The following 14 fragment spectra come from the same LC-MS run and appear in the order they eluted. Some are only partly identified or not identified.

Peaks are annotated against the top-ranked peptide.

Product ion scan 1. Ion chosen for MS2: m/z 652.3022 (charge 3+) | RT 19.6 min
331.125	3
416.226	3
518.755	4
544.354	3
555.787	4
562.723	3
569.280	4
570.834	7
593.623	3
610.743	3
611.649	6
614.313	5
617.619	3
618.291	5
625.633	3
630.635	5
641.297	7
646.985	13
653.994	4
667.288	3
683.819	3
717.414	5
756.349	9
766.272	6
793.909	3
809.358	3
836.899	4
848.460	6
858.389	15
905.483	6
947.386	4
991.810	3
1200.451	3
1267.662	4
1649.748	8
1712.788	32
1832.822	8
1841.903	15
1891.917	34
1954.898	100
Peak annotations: 544.354 [y4]; 848.460 [y6 +NW(+3.99)]; 905.483 [y7 +G]; 756.349 [y12++]; 1712.788 [y14 +SN]; 717.414 [y5-NH3]; 416.226 [y6-NH3++]; 1954.898 [parent]
Putative peptide: NKSNEDQSM(+15.99)GNW(+3.99)QIKR (0.40)
Observed mass: 1953.885 Da

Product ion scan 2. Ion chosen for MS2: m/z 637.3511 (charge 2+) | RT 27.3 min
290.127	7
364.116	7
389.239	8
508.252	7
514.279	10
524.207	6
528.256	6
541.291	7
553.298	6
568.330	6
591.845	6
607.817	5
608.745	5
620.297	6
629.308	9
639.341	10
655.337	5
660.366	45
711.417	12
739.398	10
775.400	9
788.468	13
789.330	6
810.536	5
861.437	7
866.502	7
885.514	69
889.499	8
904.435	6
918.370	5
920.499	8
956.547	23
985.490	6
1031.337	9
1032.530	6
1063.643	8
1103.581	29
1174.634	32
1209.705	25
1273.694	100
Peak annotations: 660.366 [y6]; 788.468 [y7 +K]; 885.514 [y8 +P]; 956.547 [y9 +A]; 1103.581 [y10 +M(+15.99)]; 1174.634 [y11 +A]; 1273.694 [parent]
Putative peptide: VAM(+15.99)APKPGPYVK (0.99)
Modifications: oxidation on M3; Elemental formula: C59H96N14O15S; Source protein: Adenylyl cyclase-associated protein 1 (CAP1, Q01518); Protein's organism: Homo sapiens; Observed mass: 1272.688 Da

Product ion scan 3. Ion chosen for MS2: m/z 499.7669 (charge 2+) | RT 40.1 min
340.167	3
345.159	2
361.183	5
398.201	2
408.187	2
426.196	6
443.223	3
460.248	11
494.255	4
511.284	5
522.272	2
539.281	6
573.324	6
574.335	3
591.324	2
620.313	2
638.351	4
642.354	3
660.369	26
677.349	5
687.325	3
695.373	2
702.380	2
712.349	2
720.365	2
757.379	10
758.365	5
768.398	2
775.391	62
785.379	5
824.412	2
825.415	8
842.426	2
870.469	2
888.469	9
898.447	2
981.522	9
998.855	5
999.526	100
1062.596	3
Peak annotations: nothing assigned
Putative peptide: no peptide assigned
Observed mass: 997.519 Da

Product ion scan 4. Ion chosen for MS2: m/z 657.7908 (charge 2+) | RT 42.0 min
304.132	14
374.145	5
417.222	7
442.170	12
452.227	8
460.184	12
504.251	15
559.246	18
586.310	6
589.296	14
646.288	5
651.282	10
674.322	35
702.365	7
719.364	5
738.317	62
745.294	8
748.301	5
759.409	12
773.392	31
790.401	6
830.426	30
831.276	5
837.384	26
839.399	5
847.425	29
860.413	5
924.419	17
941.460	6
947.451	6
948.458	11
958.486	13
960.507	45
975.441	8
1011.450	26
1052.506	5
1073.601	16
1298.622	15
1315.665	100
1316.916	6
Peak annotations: 417.222 [y5]; 504.251 [y6 +S]; 651.282 [y7 +M(+15.99)]; 738.317 [y8 +S]; 837.384 [y9 +V]; 924.419 [y10 +S]; 1011.450 [y11 +S]; 304.132 [b3 +(+27.99)-GAF]; 674.322 [y8-CH4SO]; 773.392 [y9-CH4SO]; 947.451 [y11-CH4SO]; 460.184 [b5-H2O]; 559.246 [b6-H2O]; 646.288 [b7-H2O]
Putative peptide: (+27.99)-GAFSSVSM(+15.99)SGGAGR (0.80)
Observed mass: 1313.567 Da

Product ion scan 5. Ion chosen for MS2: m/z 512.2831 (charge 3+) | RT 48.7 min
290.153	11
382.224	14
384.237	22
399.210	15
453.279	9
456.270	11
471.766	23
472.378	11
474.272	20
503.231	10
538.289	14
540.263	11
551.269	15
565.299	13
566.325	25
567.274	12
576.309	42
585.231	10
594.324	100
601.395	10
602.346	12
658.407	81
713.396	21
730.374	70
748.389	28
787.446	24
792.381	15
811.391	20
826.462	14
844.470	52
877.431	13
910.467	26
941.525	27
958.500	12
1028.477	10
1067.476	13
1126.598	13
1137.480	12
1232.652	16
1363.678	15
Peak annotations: 601.395 [y5]; 658.407 [y6 +G]; 787.446 [y7 +E]; 844.470 [y8 +G]; 941.525 [y9 +P]; 594.324 [b6]; 748.389 [b8 +PG]; 877.431 [b9 +E]; 826.462 [y8-H2O]; 576.309 [b6-H2O]; 730.374 [b8-H2O]; 566.325 [a6]
Putative peptide: E(-18.01)VAKPSPGEGEVLLK (0.20); or EVAKPS(-18.01)PGEGEVLLK (0.20)
The peaks do not settle the modification site.
Observed mass: 1533.827 Da

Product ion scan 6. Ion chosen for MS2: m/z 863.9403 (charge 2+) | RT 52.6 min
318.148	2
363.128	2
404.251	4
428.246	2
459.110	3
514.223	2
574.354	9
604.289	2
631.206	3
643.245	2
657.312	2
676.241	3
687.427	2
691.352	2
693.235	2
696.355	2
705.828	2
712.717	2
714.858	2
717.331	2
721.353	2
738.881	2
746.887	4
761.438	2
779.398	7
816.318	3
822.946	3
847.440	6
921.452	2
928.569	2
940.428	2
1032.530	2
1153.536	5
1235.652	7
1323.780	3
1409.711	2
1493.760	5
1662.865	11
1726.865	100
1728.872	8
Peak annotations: 404.251 [y3 +KEK]; 574.354 [y5 +GL]; 687.427 [y6 +I]; 928.569 [y8 +QL]; 1235.652 [y11 +GM(+31.99)S]; 1409.711 [y13 +SS]; 318.148 [b3 +GLM(+15.99)]; 1153.536 [b11]; 696.355 [y13-H2O++]; 1726.865 [parent]
Putative peptide: GLM(+15.99)SSGM(+31.99)SQLIGLKEK (0.40)
Observed mass: 1725.866 Da

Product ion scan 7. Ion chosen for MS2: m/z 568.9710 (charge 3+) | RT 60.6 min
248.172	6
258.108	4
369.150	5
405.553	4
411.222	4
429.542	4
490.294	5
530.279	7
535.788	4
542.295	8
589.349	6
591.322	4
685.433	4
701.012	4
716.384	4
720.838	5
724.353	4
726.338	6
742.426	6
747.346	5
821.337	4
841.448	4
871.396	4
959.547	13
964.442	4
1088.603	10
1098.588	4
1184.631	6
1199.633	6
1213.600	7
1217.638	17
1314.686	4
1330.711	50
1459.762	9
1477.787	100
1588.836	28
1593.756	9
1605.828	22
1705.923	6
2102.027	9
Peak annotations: 490.294 [y4]; 589.349 [y5 +V]; 959.547 [y8 +QNK]; 1088.603 [y9 +Q(+0.98)]; 1217.638 [y10 +E]; 1330.711 [y11 +L]; 1477.787 [y12 +F]; 1605.828 [y13 +Q]; 535.788 [y9-H2O++]; 1199.633 [y10-H2O]; 1459.762 [y12-H2O]; 1588.836 [y13-NH3]; 258.108 [int. Q(+0.98)Q]
Putative peptide: VQFLEQ(+0.98)QNKVLETK (0.95)
Modifications: deamidation on Q6; Elemental formula: C76H125N19O25; Source protein: Keratin, type II cytoskeletal 4 (KRT4, P19013); Protein's organism: Homo sapiens; Observed mass: 1703.891 Da

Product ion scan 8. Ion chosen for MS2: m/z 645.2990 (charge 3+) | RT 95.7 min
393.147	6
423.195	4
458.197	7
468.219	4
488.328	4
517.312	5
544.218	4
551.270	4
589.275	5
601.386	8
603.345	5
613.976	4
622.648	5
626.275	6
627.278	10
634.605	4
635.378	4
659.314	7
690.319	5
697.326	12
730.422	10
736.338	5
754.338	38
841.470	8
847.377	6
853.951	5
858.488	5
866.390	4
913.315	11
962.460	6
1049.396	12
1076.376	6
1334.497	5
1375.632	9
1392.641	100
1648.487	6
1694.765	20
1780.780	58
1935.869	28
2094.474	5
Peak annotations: 601.386 [y5]; 730.422 [y6 +E]; 913.315 [b7]; 1076.376 [b8 +Y]; 627.278 [b5-H2O]
Putative peptide: M(+15.99)QQQLDEYQELLDIK with an aluminium ion in place of three protons (+23.958 Da) (unlocalised) (0.40)
Observed mass: 1932.875 Da

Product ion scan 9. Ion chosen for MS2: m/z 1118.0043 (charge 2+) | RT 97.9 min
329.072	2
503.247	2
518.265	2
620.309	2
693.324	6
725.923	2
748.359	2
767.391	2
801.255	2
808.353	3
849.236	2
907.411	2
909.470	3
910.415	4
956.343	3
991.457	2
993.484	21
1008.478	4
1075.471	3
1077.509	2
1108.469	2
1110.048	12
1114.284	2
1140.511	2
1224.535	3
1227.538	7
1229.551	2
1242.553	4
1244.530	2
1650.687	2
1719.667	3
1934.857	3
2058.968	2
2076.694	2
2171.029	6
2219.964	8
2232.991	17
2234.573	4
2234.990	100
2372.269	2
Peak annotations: 1140.511 [y9]; 1227.538 [y10 +S]; 693.324 [b6]; 808.353 [b7 +D]; 1008.478 [b9 +TV]; 991.457 [y8-H2O]; 1077.509 [b10-H2O]; 2234.990 [parent]
Putative peptide: ADFVLM(+15.99)DTVSMPEFM(+31.99)ANLR (0.30); or ADFVLM(+15.99)DTVSM(+31.99)PEFMANLR (0.05)
The peaks do not settle the modification site.
Observed mass: 2233.994 Da

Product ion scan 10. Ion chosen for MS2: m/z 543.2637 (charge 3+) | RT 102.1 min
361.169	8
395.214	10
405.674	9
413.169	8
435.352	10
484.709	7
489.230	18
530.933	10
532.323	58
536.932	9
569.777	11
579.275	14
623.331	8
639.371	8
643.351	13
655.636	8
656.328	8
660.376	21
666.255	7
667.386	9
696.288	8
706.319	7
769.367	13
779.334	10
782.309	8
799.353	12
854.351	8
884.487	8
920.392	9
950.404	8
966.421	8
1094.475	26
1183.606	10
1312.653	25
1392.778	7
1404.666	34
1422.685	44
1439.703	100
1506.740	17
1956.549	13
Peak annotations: 532.323 [y4]; 660.376 [y5 +Q]; 1312.653 [y11]; 643.351 [y5-NH3]; 884.487 [y7-H2O]; 950.404 [b9-H2O]
Putative peptide: SVEEVASEIQPFLR, carrying an aluminium ion in place of three protons (+23.958 Da) at an undetermined site (0.40)
Observed mass: 1626.769 Da

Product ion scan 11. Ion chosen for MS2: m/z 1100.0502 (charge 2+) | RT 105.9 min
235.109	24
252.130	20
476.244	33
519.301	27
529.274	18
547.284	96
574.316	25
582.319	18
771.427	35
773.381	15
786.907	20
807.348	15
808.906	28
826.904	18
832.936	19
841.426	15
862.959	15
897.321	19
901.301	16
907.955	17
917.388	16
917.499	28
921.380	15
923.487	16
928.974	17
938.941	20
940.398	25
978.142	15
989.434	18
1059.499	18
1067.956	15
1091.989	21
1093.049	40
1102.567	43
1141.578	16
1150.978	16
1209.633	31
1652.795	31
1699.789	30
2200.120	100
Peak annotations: 574.316 [y6]; 1652.795 [y16]; 826.904 [y16++]; 235.109 [b2 +SF]; 476.244 [b4 +QL]; 547.284 [b5 +A]; 773.381 [b7 +PE]; 529.274 [b5-H2O]
Putative peptide: SFQLAPEAM(+15.99)LGTYTVAVAEGK (0.55)
Observed mass: 2198.086 Da

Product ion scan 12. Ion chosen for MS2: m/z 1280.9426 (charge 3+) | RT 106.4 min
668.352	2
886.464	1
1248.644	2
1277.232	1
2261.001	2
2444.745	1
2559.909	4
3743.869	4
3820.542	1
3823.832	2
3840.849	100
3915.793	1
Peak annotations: 886.464 [y8]; 668.352 [y13++]; 3840.849 [parent]
Putative peptide: AKQVVSVVQDEEVGLPFEASPES(+79.97)PPPASPDGVTEIR (0.25); or AKQVVSVVQDEEVGLPFEAS(+79.97)PESPPPASPDGVTEIR (0.20)
The peaks do not settle the modification site.
Observed mass: 3839.806 Da

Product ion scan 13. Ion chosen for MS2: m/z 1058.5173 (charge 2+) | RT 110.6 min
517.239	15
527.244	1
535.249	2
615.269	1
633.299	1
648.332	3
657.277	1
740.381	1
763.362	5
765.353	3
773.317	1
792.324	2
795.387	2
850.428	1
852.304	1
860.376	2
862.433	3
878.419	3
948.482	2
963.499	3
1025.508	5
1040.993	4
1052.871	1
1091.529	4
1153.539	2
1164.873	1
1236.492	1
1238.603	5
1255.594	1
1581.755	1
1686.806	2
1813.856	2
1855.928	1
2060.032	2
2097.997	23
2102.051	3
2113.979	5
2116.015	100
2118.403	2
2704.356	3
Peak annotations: 535.249 [y4]; 648.332 [y5 +L]; 763.362 [y6 +D]; 862.433 [y7 +V]; 1091.529 [y9 +QT]; 1238.603 [y10 +F]; 948.482 [y16++]; 765.353 [b7]; 878.419 [b8 +I]; 1025.508 [b9 +F]; 1153.539 [b10 +Q]; 1581.755 [b14]; 517.239 [y4-H2O]; 633.299 [b6-NH3]; 850.428 [a8]; 2116.015 [parent]
Putative peptide: YGINTTDIFQTVDLW(+15.99)EGK (0.70)
Observed mass: 2115.020 Da

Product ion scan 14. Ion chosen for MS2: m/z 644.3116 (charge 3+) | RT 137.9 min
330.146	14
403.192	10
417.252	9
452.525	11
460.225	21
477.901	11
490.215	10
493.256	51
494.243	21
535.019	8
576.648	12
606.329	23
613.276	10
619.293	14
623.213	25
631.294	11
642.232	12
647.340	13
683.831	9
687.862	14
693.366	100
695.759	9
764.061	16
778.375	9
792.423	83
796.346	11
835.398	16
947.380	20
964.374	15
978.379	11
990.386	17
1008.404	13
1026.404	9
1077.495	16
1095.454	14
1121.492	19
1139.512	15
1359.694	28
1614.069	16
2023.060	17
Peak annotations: 493.256 [y4]; 606.329 [y5 +I]; 693.366 [y6 +S]; 792.423 [y7 +V]; 1026.404 [b9]; 1139.512 [b10 +L]; 1008.404 [b9-H2O]; 1121.492 [b10-H2O]
Putative peptide: ETDLLLDDSLVSIFGNR with an aluminium ion in place of three protons (+23.958 Da); the site is not settled (0.40)
Observed mass: 1929.913 Da

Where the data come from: Species: Homo sapiens. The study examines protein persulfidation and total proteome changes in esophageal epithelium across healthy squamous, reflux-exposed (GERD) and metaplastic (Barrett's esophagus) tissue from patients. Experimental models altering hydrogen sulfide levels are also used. The sample: material: esophageal biopsy. Proteins were cut into peptides with trypsin. Measurements were performed with timsTOF Pro 2 as the instrument.